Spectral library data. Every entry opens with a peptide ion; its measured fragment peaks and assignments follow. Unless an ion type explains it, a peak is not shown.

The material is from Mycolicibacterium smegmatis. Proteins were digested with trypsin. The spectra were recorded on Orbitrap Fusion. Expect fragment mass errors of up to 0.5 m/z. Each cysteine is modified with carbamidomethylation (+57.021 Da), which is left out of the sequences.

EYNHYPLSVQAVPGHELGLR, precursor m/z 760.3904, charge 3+
136.14 ... 0.049 = Imm-Y
175.10 ... 0.071 = y1
265.16 ... 0.026 = a2
327.24 ... 0.034 = y3-H2O
362.79 ... 0.180 = y6^2
439.94 ... 0.377 = y8^2
458.35 ... 0.120 = y4
493.83 ... 0.111 = b8-H2O^2
526.28 ... 0.061 = b4-H2O
544.16 ... 0.119 = b4
587.39 ... 0.069 = y5
588.35 ... 0.032 = y5+i
707.31 ... 0.203 = b5
708.33 ... 0.075 = b5+i
724.52 ... 0.045 = y6
781.49 ... 0.085 = y7
782.50 ... 0.029 = y7+i
878.53 ... 1.000 = y8
879.51 ... 0.513 = y8+i
917.50 ... 0.065 = b7
977.59 ... 0.073 = y9
978.59 ... 0.045 = y9+i
986.49 ... 0.131 = b8-H2O
1004.52 ... 0.081 = b8
1005.60 ... 0.057 = b8+i
1048.72 ... 0.112 = y10
1049.62 ... 0.052 = y10+i
1085.56 ... 0.050 = b9-H2O
1103.53 ... 0.042 = b9
1104.53 ... 0.036 = b9+i
1176.76 ... 0.037 = y11
1231.61 ... 0.025 = b10
1302.70 ... 0.044 = b11
1303.64 ... 0.028 = b11+i
Estimated probability: 99%

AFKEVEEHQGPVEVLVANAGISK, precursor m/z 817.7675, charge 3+
120.18 ... 0.068 = Imm-F
129.04 ... 1.000 = y1-H2O
147.11 ... 0.285 = y1
191.12 ... 0.170 = a2
216.17 ... 0.141 = y2-H2O
234.05 ... 0.193 = y2
404.31 ... 0.113 = y4
458.29 ... 0.081 = b4-H2O or y5-NH3
475.26 ... 0.121 = y5
571.46 ... 0.079 = y6-H2O
589.36 ... 0.157 = y6
660.47 ... 0.464 = y7
661.32 ... 0.134 = y7+i
759.40 ... 0.406 = y8
760.41 ... 0.227 = y8+i
809.49 ... 0.529 = y16^2
847.23 ... 0.126 = b15^2
872.57 ... 0.194 = y9
970.45 ... 0.126 = b8
971.61 ... 0.290 = y10
972.53 ... 0.145 = y10+i
1053.26 ... 0.132 = y20^2 or b20^2
1100.69 ... 0.172 = y11
1296.77 ... 0.118 = y13
1297.64 ... 0.052 = y13+i
Estimated probability: 99%

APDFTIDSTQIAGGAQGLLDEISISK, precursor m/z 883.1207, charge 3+
120.24 ... 0.738 = Imm-F
129.14 ... 0.724 = y1-H2O
147.16 ... 0.488 = y1
234.16 ... 0.937 = y2
284.06 ... 0.536 = b3
434.26 ... 1.000 = y4
676.39 ... 0.561 = y6
760.31 ... 0.523 = b7
791.46 ... 0.844 = y7
792.42 ... 0.514 = y7+i
904.48 ... 0.653 = y8
1058.63 ... 0.406 = y21^2
1074.63 ... 0.644 = y10
1076.58 ... 0.923 = b10
Estimated probability: 99%

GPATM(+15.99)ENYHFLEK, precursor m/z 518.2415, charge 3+
120.18 ... 0.091 = Imm-F
127.11 ... 1.000 = a2
129.15 ... 0.389 = y1-H2O
130.08 ... 0.568 = y1-NH3
136.15 ... 0.377 = Imm-Y
147.12 ... 0.326 = y1
155.09 ... 0.929 = b2
198.12 ... 0.101 = a3
226.10 ... 0.233 = b3
258.12 ... 0.246 = y2-H2O
276.23 ... 0.372 = y2
389.20 ... 0.230 = y3
475.88 ... 0.181 = y7^2
536.28 ... 0.435 = y4
673.35 ... 0.291 = y5
836.44 ... 0.097 = y6
950.51 ... 0.111 = y7
1079.55 ... 0.229 = y8
1080.52 ... 0.081 = y8+i
Estimated probability: 99%

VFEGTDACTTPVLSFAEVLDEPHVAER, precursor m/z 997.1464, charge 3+
120.23 ... 0.303 = Imm-F
175.12 ... 0.460 = y1
219.17 ... 0.611 = a2
247.18 ... 0.359 = b2
375.26 ... 0.336 = y3
474.19 ... 0.193 = y4
708.42 ... 1.000 = y6
709.38 ... 0.429 = y6+i
837.43 ... 0.657 = y7
838.55 ... 0.152 = y7+i
952.52 ... 0.423 = y8
953.54 ... 0.172 = y8+i
954.48 ... 0.325 = y17^2
1065.59 ... 0.427 = y9
1164.73 ... 0.301 = y10
1165.62 ... 0.238 = y10+i
1293.61 ... 0.190 = y11
1307.75 ... 0.222 = y24^2
Estimated probability: 99%

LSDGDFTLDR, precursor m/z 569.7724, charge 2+
157.05 ... 0.116 = y1-H2O
173.12 ... 0.788 = a2
175.07 ... 1.000 = y1
183.16 ... 0.139 = b2-H2O
201.11 ... 0.269 = b2
273.11 ... 0.124 = y2-NH3
288.16 ... 0.139 = a3
290.14 ... 0.146 = y2
298.14 ... 0.082 = b3-H2O
386.20 ... 0.111 = y3-NH3
403.25 ... 0.219 = y3
504.30 ... 0.277 = y4
505.25 ... 0.099 = y4+i
651.32 ... 0.871 = y5
652.36 ... 0.177 = y5+i
766.40 ... 0.175 = y6
805.39 ... 0.061 = y7-H2O
823.39 ... 0.650 = y7
824.33 ... 0.195 = y7+i
938.43 ... 0.952 = y8
939.44 ... 0.314 = y8+i
1007.45 ... 0.161 = y9-H2O
1025.45 ... 0.965 = y9
1026.47 ... 0.418 = y9+i
Estimated probability: 99%